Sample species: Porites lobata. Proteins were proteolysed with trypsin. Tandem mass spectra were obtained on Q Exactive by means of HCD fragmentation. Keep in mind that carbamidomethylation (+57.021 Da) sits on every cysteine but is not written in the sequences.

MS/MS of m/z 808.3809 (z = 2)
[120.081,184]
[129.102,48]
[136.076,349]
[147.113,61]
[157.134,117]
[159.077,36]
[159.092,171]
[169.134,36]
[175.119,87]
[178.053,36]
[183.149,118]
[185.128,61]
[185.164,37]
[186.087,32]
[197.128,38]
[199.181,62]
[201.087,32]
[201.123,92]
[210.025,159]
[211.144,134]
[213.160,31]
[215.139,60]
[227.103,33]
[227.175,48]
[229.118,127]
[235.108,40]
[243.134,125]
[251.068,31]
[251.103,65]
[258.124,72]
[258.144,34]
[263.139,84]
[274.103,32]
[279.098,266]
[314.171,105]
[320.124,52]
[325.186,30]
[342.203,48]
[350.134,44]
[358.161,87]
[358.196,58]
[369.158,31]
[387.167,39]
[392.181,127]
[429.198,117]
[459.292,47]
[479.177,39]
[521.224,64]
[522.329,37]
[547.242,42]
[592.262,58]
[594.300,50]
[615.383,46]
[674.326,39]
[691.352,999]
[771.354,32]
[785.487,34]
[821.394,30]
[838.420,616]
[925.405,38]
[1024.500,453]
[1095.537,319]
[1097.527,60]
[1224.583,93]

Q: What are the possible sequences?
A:
* YDLEAWFPGSGAFR, probability 0.99

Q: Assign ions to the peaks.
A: y1 +R = 175.119, y6 = 594.300, y7 +P = 691.352, y8 +F = 838.420, y9 +W = 1024.500, y10 +A = 1095.537, y11 +E = 1224.583, b2 +YD = 279.098, b3 +L = 392.181, b4 +E = 521.224, b5 +A = 592.262, b7 +WF = 925.405, y7-NH3 = 674.326, y8-NH3 = 821.394, a2 = 251.103, int. EA = 201.087, int. DL-CO = 201.123, int. LE-CO = 215.139, int. DL = 229.118, int. LE = 243.134, int. AW = 258.124, int. LEA = 314.171, int. DLE = 358.161, int. EAW-H2O = 369.158, int. EAW = 387.167, int. DLEA = 429.198, imm(F) = 120.081, imm(Y) = 136.076, imm(W) = 159.092

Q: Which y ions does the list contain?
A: y1, y6, y7, y8, y9, y10 and y11.

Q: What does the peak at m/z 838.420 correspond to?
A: The signal at m/z 838.420 is annotated y8: the last 8 residues (FPGSGAFR), charge 1+.

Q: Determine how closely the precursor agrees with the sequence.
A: +0.3 ppm, based on a calculated m/z of 808.3806.

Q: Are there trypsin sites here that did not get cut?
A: None.